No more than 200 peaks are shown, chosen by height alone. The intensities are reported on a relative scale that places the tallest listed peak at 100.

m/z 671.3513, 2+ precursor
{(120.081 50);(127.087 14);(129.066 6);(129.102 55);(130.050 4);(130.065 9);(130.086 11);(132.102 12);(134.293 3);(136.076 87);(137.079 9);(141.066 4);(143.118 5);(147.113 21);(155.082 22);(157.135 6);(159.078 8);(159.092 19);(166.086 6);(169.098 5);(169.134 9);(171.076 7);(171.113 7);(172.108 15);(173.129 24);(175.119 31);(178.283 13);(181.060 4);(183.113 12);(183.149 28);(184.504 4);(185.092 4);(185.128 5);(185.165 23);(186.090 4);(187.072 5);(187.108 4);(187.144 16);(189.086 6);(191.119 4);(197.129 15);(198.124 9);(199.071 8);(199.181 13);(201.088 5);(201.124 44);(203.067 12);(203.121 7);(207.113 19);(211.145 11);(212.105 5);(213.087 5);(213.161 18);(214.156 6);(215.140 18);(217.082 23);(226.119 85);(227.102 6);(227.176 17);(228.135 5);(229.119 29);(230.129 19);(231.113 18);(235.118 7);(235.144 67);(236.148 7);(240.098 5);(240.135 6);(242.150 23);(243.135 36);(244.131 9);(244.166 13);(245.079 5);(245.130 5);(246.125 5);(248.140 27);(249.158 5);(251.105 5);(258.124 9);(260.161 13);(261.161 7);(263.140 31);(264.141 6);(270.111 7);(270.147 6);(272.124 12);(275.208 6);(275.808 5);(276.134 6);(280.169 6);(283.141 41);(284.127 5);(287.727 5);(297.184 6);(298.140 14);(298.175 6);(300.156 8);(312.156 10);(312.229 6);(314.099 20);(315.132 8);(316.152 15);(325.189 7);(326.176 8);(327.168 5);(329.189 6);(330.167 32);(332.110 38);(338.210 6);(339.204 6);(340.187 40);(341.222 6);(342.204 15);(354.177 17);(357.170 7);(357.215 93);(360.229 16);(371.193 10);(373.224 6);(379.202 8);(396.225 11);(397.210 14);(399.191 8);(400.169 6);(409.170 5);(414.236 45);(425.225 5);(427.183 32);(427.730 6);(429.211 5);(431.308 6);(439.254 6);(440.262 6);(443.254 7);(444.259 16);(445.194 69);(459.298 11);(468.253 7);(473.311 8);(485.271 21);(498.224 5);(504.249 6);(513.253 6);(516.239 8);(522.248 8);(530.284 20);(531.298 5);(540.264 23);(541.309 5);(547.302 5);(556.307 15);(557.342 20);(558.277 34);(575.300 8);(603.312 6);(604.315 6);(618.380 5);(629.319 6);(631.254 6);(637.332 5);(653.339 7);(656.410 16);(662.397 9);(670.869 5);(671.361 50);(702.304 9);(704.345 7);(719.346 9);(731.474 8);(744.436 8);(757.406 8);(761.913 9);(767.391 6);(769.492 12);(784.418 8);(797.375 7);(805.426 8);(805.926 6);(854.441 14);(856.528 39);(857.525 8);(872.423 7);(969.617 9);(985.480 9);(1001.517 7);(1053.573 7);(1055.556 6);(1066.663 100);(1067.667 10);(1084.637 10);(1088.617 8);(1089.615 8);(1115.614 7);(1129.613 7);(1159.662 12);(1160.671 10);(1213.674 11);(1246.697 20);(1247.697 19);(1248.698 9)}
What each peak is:
- y1+, 132.102
- a2+, 201.124
- internal AGP, 226.119
- b2+, 229.119
- y2-H2O+, 242.150
- y2-NH3+, 243.135
- y2+, 260.161
- internal GPQ, 283.141
- b3-H2O+, 298.140
- internal LDA, 300.156
- internal SEL-H2O, 312.156
- internal DSE-H2O, 314.099
- internal DAAG, 315.132
- b3+, 316.152
- internal SEL, 330.167
- internal DSE, 332.110
- y3-H2O+, 339.204
- y3-NH3+, 340.187
- internal LLD, 342.204
- internal AGPQ, 354.177
- y3+, 357.215
- internal LDAA, 371.193
- y4-H2O+, 396.225
- y4-NH3+, 397.210
- y4+, 414.236
- b4-H2O+, 427.183
- internal SELL, 443.254
- b4+, 445.194
- y5-NH3+, 468.253
- y5+, 485.271
- a5+, 530.284
- b5-H2O+, 540.264
- y6+, 556.307
- b5+, 558.277
- y8-NH3+, 767.391
- y8+, 784.418
- b10+, 985.480
Possible peptides: {"IDSELLDAAGPQL": 0.99}
Elemental formula: C58H96N14O22 | Share of listed intensity explained: 33% | Cleavages seen: 10 of 12 | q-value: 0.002 | Precursor neutral mass: 1340.688 Da

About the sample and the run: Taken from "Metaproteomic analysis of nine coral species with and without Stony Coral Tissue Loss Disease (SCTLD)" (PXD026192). Sample conditions: organism: Pseudodiploria clivosa; material: coral nubbin (tissue with skeleton). Proteolysis was carried out with trypsin. The peptides were measured on Orbitrap Fusion Lumos.